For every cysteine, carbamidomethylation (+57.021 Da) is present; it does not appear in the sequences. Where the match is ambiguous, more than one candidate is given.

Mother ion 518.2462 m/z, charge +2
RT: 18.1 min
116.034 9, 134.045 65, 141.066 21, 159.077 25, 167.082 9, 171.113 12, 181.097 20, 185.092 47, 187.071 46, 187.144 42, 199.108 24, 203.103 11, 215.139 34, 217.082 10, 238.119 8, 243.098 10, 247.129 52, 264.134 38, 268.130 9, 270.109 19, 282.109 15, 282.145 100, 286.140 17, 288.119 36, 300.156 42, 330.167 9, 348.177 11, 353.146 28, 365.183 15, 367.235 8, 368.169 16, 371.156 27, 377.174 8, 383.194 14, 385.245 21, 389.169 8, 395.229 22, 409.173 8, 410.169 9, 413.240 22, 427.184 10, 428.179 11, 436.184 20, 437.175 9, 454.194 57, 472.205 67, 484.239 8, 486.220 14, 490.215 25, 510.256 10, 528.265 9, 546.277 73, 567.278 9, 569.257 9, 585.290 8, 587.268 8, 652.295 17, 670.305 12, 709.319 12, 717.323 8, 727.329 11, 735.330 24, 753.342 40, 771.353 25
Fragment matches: y1 +D 134.045; y2 +I 247.129; y3 +T 348.177; y5 +PT 546.277; b2 +AD 187.071; b3 +T 288.119; b4 +T 389.169; b5 +T 490.215; b6 +P 587.268; y1-H2O 116.034; y3-H2O 330.167; y5-H2O 528.265; b3-H2O 270.109; b4-H2O 371.156; b5-H2O 472.205; b6-H2O 569.257; b7-H2O 670.305; b8-H2O 771.353; a2 159.077; internal TTP-H2O 282.145; internal TTP 300.156; internal PTTI 413.240
Suggested sequence: ADTTTPTTID, 0.99
Modifications: none
Calculated mass: 1034.4768 Da
Mass error: +1.0 ppm
Intensity explained: 48%
Cleavages seen: 8 of 9
Source protein: Bromodomain-containing protein 4 (BRD4, O60885)
Protein's organism: Homo sapiens
Observed mass: 1034.478 Da
Specificity: one end was not made by the enzyme
Residues whose order the peaks leave open: A1-D2

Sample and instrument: The sample was taken from Homo sapiens. Sample conditions: strain: HEK293T; material: Myc-BRD4 immunoprecipitate gel band; genotype: overexpression of Myc-BRD4. Proteins were proteolysed with trypsin. MS/MS on Orbitrap Fusion Lumos, fragmentation by HCD.